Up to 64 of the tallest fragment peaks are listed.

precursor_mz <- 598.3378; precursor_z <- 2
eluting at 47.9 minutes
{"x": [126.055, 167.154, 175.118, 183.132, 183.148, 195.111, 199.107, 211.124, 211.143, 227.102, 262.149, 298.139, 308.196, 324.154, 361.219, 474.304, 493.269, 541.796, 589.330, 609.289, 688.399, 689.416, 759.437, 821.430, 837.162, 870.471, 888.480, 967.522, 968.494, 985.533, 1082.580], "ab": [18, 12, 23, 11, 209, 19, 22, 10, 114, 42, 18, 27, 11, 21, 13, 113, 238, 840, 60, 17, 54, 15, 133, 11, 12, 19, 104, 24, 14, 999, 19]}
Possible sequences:
* LPPEAVDLVSR: 0.99
PTMs: none | Chemical formula: C53H90N14O17 | Theoretical neutral mass: 1194.6608 Da | Mass error: +0.2 ppm | Explained intensity: 97% | Bond coverage: 10 of 10 | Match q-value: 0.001 | Order not shown by the fragments: none
Assigned peaks: [(175.118, "y1"), (262.149, "y2"), (361.219, "y3"), (474.304, "y4"), (589.330, "y5"), (688.399, "y6"), (759.437, "y7"), (888.480, "y8"), (985.533, "y9"), (493.269, "y9++"), (1082.580, "y10"), (541.796, "y10++"), (211.143, "b2"), (308.196, "b3"), (870.471, "y8-H2O"), (967.522, "y9-H2O"), (183.148, "a2"), (195.111, "int PP"), (199.107, "int PE-CO"), (227.102, "int PE"), (298.139, "int PEA"), (324.154, "int PPE"), (609.289, "int PPEAVD")]

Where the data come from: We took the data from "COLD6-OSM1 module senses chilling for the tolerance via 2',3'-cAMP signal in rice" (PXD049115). The analysed material came from Oryza sativa. The study looks for proteins that interact with the rice chilling sensor COLD6. Chilling-treated seedlings of a transgenic line expressing COLD6ind-GFP were used for anti-GFP co-immunoprecipitation followed by mass spectrometry, in two independent experiments. Sample details: material: seedling; genotype: COLD6ind-GFP transgenic; treatment: chilling 4 °C; time: 1 h chilling, three-leaf stage; extract: anti-GFP co-immunoprecipitation. The peptides come from proteins digested with trypsin. MS/MS on Orbitrap Fusion Lumos, fragmentation by HCD.